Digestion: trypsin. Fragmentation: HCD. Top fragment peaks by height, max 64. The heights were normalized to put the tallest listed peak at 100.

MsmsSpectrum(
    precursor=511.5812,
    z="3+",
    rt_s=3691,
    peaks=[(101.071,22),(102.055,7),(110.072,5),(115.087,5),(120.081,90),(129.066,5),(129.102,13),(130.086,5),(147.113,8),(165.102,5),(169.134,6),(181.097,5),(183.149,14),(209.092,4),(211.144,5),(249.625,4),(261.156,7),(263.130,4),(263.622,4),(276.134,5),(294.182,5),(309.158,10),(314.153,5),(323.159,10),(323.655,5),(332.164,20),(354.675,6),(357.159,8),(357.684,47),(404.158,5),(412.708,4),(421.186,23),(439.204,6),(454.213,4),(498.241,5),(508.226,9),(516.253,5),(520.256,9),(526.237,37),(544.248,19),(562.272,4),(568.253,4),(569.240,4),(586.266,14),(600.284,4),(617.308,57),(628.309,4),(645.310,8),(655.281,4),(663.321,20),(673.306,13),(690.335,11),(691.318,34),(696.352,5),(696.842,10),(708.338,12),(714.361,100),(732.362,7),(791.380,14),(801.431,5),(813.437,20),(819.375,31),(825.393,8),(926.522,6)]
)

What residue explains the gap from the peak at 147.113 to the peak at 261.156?
Gap: 114.043 | Match: asparagine (N) | Residue mass: 114.043

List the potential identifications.
ENRGSFQPPVC[Carbamidomethyl]NK - almost certain

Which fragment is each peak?
101.07 (imm Q); 102.06 (a1+); 120.08 (imm F); 129.10 (y1-H2O+); 130.09 (y1-NH3+); 147.11 (y1+); 261.16 (y2+); 263.62 (b5-H2O++); 276.13 (int FQ); 294.18 (int PPV); 309.16 (y5++); 357.16 (int PVC[Carbamidomethyl]); 357.68 (y6++); 404.16 (y3-NH3+); 421.19 (y3+); 439.20 (b4-H2O+); 454.21 (int PPVC[Carbamidomethyl]); 498.24 (b9-H2O++); 516.25 (a5+); 520.26 (y4+); 526.24 (b5-H2O+); 544.25 (b5+); 568.25 (int PPVC[Carbamidomethyl]N); 600.28 (y5-NH3+); 617.31 (y5+); 663.32 (a6+); 673.31 (b6-H2O+); 691.32 (b6+); 714.36 (y6+); 791.38 (a7+); 819.38 (b7+); 825.39 (y7-NH3+)

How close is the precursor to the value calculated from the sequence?
The error is +1.0 ppm, given a calculated m/z of 511.5807.

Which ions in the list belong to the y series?
y1, y2, y3, y4, y5 and y6.

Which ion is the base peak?
m/z 714.361, ion y6+, the last 6 residues (PPVCNK), charge 1+.

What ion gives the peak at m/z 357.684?
mz=357.684; ion=y6++; description=the last 6 residues (PPVCNK), charge 2+